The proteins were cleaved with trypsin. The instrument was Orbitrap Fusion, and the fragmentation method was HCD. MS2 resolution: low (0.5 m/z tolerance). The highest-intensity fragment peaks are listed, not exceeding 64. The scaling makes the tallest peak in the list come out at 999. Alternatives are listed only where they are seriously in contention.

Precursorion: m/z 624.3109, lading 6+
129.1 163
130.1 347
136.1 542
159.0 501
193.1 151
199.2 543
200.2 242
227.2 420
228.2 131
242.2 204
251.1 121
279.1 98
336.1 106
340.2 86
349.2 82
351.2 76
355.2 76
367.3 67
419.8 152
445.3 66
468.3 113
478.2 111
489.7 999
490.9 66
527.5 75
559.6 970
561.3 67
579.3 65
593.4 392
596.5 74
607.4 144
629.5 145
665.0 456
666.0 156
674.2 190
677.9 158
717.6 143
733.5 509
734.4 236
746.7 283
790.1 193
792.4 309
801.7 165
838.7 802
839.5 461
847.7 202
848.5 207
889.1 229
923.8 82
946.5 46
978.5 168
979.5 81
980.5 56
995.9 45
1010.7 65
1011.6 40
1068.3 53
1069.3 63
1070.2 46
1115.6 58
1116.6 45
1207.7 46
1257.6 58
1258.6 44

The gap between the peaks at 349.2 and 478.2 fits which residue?
Delta = 129.0; match: glutamate (E) (residue mass 129.0).

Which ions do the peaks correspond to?
349.2: y3 +ACR; 478.2: y4 +E; 607.4: y5 +E; 792.4: y7 +GK; 978.5: y8 +W; 489.7: y8²⁺; 1115.6: y9 +H; 1257.6: y11 +AA; 629.5: y11²⁺; 733.5: y13²⁺ +HA; 790.1: y14²⁺ +L; 838.7: y15²⁺ +P; 889.1: y16²⁺ +T; 593.4: y16³⁺; 1010.7: y18²⁺ +GW; 674.2: y18³⁺; 923.8: y24³⁺; 227.2: b2 +LL; 340.2: b3 +I; 468.3: b4 +Q; 596.5: b6 +AG; 579.3: b6-NH3; 199.2: a2; 665.0: b12²⁺ or y12²⁺; 136.1: Imm-Y; 159.0: Imm-W; 979.5: y8 13C; 1116.6: y9 13C; 1258.6: y11 13C

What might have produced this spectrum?
LLIQAGYDVNIKDYDGWTPLHAAAHWGKEEACR [confident, 99%]

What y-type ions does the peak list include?
y3, y4, y5, y7, y8, y9, y11, y13, y14, y15, y16, y18 and y24.

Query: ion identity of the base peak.
Ion y8²⁺ is the peak at m/z 489.7: the last 8 residues (WGKEEACR), charge 2+.